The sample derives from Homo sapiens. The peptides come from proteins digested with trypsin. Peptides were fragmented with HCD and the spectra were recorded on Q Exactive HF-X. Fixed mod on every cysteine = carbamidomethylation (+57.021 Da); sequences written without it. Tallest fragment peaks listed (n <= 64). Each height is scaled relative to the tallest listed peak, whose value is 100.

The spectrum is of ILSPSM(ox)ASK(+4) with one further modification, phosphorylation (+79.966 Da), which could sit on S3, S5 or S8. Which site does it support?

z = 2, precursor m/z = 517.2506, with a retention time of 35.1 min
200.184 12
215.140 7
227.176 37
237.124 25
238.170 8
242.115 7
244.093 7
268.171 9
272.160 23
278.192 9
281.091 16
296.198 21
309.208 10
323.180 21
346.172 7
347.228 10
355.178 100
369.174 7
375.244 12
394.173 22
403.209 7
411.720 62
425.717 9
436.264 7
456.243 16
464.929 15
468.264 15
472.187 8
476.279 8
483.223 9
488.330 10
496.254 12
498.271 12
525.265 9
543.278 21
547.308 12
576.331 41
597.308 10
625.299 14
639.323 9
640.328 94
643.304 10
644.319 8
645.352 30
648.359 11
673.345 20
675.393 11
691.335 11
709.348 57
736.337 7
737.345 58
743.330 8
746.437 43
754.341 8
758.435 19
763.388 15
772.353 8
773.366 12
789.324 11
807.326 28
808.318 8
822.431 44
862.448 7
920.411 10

Agreement with b3 at 394.173, y5 at 543.278 and y6 at 640.328 is found for S3 but not for S5. Modification at S3 explains b3 at 394.173, y5 at 543.278 and y6 at 640.328; modification at S8 does not. The modified residue is S3: ILS(ph)PSM(ox)ASK(+4).

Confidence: firm
Marked peaks: 227.176 (b2); 238.170 (y2); 281.091 (internal LS(ph)); 296.198 (b3-H3PO4); 309.208 (y3); 355.178 (y7-H3PO4²⁺); 394.173 (b3); 411.720 (y8-H3PO4²⁺); 456.243 (y4); 468.264 (parent-H3PO4²⁺); 525.265 (y5-H2O); 543.278 (y5); 576.331 (y6-CH4SO); 640.328 (y6); 709.348 (y7-H3PO4); 743.330 (y7-CH4SO); 807.326 (y7); 822.431 (y8-H3PO4); 920.411 (y8)